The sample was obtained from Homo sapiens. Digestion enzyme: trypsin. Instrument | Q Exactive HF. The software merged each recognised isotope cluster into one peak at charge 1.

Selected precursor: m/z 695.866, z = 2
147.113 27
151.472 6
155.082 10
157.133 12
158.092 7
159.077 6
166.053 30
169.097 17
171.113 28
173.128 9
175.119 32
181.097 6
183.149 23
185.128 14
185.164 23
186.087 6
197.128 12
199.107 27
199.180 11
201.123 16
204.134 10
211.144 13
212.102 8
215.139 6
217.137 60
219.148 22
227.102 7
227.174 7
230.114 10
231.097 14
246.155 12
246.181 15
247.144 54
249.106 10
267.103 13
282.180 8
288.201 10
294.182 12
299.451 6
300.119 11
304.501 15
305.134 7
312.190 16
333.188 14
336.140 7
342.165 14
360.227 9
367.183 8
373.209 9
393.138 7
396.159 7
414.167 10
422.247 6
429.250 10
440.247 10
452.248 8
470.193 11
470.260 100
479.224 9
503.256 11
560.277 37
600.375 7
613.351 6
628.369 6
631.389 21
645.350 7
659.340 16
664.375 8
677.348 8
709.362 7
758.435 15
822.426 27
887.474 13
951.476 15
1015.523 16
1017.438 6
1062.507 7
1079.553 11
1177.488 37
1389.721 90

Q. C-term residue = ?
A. K = lysine.

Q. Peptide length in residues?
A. It contains 13 residues.

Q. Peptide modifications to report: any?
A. Yes. Modification entry: oxidation on M9.

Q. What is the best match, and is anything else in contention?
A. TPLQESATM[Oxidation]AVVK, 0.99

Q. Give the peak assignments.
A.
171.113: a2
199.107: b2
822.426: y8
147.113: y1
312.190: b3
246.181: y2
758.435: y8-CH4SO
951.476: y9
294.182: b3-H2O
1079.553: y10
440.247: b4
664.375: y6
645.350: y12++
1062.507: y10-NH3
709.362: b7-H2O
181.097: b2-H2O
422.247: b4-H2O

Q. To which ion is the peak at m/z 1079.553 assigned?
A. m/z 1079.553 represents y10, namely the last 10 residues (QESATMAVVK), charge 1+.

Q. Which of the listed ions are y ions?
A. y1, y2, y6, y8, y9, y10 and y12.